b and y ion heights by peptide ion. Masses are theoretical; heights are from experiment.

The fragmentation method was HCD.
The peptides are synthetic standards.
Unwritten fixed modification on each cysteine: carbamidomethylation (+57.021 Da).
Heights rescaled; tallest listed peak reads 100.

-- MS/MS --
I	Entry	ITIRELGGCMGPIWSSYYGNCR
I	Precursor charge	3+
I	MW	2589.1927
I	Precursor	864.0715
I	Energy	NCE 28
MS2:
175.119 [17] y1
506.214 [47] y4
594.797 [23] b11^2
596.746 [19] y9^2
643.323 [14] b12^2
669.277 [58] y5
701.814 [20] y11^2
792.905 [17] b14^2
832.341 [37] y6
836.421 [16] b15^2
840.494 [13] b8
919.373 [49] y7
1000.524 [18] b9
1006.405 [100] y8
1131.565 [39] b10
1188.586 [61] b11
1192.484 [60] y9
1398.723 [43] b13

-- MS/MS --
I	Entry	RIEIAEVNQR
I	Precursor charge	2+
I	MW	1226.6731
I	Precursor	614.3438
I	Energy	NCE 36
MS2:
175.119 [53] y1
270.192 [6] b2
303.178 [8] y2
356.703 [3] b6^2
399.235 [32] b3
406.237 [2] b7^2
417.220 [5] y3
512.319 [14] b4
516.289 [34] y4
527.288 [2] b9^2
583.356 [27] b5
645.331 [12] y5
712.399 [100] b6
716.369 [34] y6
811.467 [31] b7
829.453 [48] y7
925.510 [40] b8
958.495 [49] y8
1053.569 [14] b9
1071.579 [54] y9

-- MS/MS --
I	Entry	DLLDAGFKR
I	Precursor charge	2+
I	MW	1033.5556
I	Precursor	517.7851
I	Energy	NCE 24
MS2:
175.119 [7] y1
229.118 [73] b2
289.674 [5] y5^2
303.214 [2] y2
342.202 [16] b3
347.188 [13] y6^2
403.730 [85] y7^2
450.282 [4] y3
457.229 [15] b4
460.272 [33] y8^2
507.304 [31] y4
528.266 [6] b5
578.341 [50] y5
585.288 [2] b6
693.368 [100] y6
732.356 [2] b7
806.452 [64] y7

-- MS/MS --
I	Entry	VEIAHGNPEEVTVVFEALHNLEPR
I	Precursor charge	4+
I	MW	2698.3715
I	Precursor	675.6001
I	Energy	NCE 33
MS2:
175.119 [27] y1
229.118 [66] b2
272.172 [73] y2
383.204 [14] y6^2
401.214 [15] y3
409.711 [15] b8^2
474.233 [18] b9^2
475.261 [25] y12^3
475.264 [25] y8^2
538.754 [29] b10^2
613.320 [88] y10^2
628.341 [39] y5
662.854 [100] y11^2
712.388 [55] y12^2
721.363 [79] b7
762.912 [62] y13^2
765.400 [65] y6
812.446 [20] y14^2
876.968 [27] y15^2
878.484 [39] y7
941.489 [28] y16^2
947.458 [35] b9
949.521 [46] y8
1076.501 [47] b10
1078.564 [32] y9
1225.632 [33] y10
1324.701 [20] y11

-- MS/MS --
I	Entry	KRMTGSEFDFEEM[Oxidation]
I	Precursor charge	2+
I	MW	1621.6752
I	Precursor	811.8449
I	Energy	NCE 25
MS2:
166.053 [54] y1
285.203 [3] b2
295.096 [40] y2
416.244 [3] b3
424.138 [8] y3
517.292 [5] b4
526.745 [14] b9^2
571.207 [22] y4
574.313 [3] b5
600.279 [15] b10^2
661.345 [4] b6
664.801 [48] b11^2
686.234 [3] y5
729.322 [100] b12^2
790.388 [24] b7
833.302 [5] y6
937.456 [18] b8
1052.483 [54] b9
1199.551 [23] b10
1328.594 [33] b11
1457.637 [12] b12

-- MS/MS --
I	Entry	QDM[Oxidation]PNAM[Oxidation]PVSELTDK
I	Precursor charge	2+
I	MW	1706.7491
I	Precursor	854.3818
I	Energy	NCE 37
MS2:
147.113 [29] y1
244.093 [41] b2
262.140 [38] y2
363.187 [47] y3
391.128 [28] b3
476.271 [33] y4
605.314 [15] y5
659.321 [5] y12^2
673.261 [1] b6
692.346 [52] y6
791.415 [6] y7
820.296 [2] b7
888.467 [100] y8
1035.503 [8] y9
1106.540 [6] y10
1220.583 [3] y11
1317.635 [9] y12